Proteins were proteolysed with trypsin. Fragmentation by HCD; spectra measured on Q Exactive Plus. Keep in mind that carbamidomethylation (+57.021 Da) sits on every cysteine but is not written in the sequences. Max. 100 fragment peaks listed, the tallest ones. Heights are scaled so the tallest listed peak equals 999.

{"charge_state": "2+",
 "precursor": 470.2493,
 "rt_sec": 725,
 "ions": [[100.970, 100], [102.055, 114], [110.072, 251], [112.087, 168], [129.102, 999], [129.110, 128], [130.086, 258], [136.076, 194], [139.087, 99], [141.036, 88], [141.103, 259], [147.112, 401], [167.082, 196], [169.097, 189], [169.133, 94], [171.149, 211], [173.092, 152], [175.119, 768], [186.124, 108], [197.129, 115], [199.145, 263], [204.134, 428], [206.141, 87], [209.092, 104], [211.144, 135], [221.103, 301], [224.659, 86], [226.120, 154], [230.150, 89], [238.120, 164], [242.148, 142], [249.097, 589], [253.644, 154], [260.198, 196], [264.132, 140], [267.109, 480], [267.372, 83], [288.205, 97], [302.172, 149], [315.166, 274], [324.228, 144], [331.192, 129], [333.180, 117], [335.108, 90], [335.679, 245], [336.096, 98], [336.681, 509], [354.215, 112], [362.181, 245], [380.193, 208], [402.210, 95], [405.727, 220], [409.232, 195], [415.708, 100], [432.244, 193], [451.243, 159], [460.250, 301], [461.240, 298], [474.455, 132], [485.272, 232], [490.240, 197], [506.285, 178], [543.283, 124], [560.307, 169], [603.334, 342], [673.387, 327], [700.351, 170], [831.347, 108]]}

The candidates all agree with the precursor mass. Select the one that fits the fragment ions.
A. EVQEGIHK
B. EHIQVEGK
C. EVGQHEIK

B (EHIQVEGK). Matches among the b and y ions: 2 for A, 9 for B and 3 for C.

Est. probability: 0.99
Ion assignments:
y1 147.112
y2 204.134
y3 333.180
y4 432.244
y5 560.307
y6 673.387
y7^2 405.727
b2 267.109
b3 380.193
y1-H2O 129.102
y1-NH3 130.086
y2-H2O 186.124
y3-H2O 315.166
y5-NH3 543.283
b2-H2O 249.097
b3-H2O 362.181
b4-H2O 490.240
a1 102.055
prec-H2O^2 461.240
imm. H 110.072